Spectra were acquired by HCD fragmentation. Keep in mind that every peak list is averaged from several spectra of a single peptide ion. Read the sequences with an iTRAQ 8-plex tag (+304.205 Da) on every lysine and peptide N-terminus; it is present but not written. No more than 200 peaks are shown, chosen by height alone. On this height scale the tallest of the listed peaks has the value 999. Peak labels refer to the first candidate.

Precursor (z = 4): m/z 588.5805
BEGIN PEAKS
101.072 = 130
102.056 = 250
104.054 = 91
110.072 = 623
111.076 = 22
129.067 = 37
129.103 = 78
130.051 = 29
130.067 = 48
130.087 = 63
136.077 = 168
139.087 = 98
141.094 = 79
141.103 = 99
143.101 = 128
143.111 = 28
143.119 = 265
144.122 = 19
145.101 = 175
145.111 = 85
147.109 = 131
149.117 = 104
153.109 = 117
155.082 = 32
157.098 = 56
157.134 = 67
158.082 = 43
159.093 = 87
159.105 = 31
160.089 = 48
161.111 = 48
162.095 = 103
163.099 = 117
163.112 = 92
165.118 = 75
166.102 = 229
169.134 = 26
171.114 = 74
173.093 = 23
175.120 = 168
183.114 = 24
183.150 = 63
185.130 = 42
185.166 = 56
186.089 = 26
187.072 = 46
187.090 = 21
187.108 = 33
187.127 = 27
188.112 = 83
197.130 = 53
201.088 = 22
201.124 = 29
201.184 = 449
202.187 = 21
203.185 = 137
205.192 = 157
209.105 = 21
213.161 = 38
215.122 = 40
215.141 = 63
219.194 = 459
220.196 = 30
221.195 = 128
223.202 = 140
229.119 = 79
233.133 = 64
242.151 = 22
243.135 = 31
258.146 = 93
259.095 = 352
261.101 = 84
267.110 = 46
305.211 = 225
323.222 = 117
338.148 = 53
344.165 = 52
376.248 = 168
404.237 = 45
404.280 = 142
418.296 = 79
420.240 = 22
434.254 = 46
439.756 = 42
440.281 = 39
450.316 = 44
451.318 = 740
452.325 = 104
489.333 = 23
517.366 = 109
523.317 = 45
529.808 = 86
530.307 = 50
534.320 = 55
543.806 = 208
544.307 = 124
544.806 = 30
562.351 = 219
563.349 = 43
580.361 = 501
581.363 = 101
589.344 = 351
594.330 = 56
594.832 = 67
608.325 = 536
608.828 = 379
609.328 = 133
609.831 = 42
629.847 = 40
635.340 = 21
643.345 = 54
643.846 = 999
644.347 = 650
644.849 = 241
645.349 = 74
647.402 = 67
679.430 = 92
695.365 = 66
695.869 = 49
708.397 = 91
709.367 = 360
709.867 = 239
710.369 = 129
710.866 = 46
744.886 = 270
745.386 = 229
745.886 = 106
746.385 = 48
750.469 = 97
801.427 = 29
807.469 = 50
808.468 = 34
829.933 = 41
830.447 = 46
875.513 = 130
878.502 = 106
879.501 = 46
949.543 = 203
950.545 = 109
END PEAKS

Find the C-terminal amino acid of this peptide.
The residue is lysine (K).

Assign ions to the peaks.
451.318 y1
750.469 y4
376.248 b1
523.317 b2
708.397 b4
807.469 b5
878.502 b6
949.543 b7
543.806 b8^2
608.325 b9^2
643.846 b10^2
709.367 b11^2
744.886 b12^2
801.427 b13^2
829.933 b14^2
562.351 y2-H2O
635.340 b10-NH3^2
143.119 int VA-CO
157.134 int AL-CO
171.114 int VA
173.093 int EA-CO
185.130 int AL
186.089 int GQ
201.088 int EA
209.105 int AH
215.141 int IE-CO
242.151 int VAA
243.135 int IE
267.110 int HE
338.148 int AHE
101.072 Imm-Q
102.056 Imm-E
104.054 Imm-M
110.072 Imm-H
305.211 tag ion
111.076 Imm-H 13C
144.122 int VA-CO 13C
452.325 y1 13C
544.307 b8^2 13C
544.806 b8^2 13C2
563.349 y2-H2O 13C
608.828 b9^2 13C
609.328 b9^2 13C2
609.831 b9^2 13C3
644.347 b10^2 13C
644.849 b10^2 13C2
645.349 b10^2 13C3
709.867 b11^2 13C
710.369 b11^2 13C2
710.866 b11^2 13C3
745.386 b12^2 13C
745.886 b12^2 13C2
746.385 b12^2 13C3
808.468 b5 13C
830.447 b14^2 13C
879.501 b6 13C
950.545 b7 13C

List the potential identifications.
AFGQVAAHEAMALGIEK - 0.99

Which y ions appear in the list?
y1 and y4.

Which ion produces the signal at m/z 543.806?
That peak, m/z 543.806, is b8^2: the first 8 residues (AFGQVAAH), charge 2+.

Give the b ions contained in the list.
b1, b2, b4, b5, b6, b7, b8, b9, b10, b11, b12, b13 and b14.

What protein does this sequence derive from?
Hydroxycarboxylate dehydrogenase B (hcxB, P30178), residues 88 to 104.